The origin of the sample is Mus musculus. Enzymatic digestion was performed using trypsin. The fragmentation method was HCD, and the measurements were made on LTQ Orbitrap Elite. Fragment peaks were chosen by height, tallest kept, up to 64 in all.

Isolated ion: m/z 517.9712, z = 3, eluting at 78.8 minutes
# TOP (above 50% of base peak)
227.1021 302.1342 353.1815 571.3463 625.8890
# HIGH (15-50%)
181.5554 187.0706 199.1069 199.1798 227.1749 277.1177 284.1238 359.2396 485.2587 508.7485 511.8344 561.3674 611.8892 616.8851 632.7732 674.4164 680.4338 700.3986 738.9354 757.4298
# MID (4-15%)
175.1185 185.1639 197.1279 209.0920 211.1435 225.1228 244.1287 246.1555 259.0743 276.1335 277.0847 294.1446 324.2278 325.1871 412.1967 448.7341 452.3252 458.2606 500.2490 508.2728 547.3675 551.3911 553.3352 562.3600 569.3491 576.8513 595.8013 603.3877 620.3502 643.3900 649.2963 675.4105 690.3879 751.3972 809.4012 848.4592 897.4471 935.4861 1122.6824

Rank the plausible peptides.
KDTIIKPLLVEPEG [confident, 99%]

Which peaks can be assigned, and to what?
302.1342,y3
244.1287,b2
458.2606,b4
571.3463,b5
511.8344,b9 2+
561.3674,b10 2+
625.8890,b11 2+
674.4164,b12 2+
738.9354,b13 2+
187.0706,y2-H2O
284.1238,y3-H2O
227.1021,b2-NH3
553.3352,b5-H2O
616.8851,b11-H2O 2+
324.2278,internal PLL
452.3252,internal IIKP

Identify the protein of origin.
Alpha-2-macroglobulin (A2M, Q7SIH1, Bos taurus), residues 897 to 910.

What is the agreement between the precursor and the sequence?
Calculation gives m/z 517.9713, hence an error of -0.1 ppm.

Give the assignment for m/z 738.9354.
The signal at m/z 738.9354 corresponds to b13 2+, namely the first 13 residues (KDTIIKPLLVEPE), charge 2+.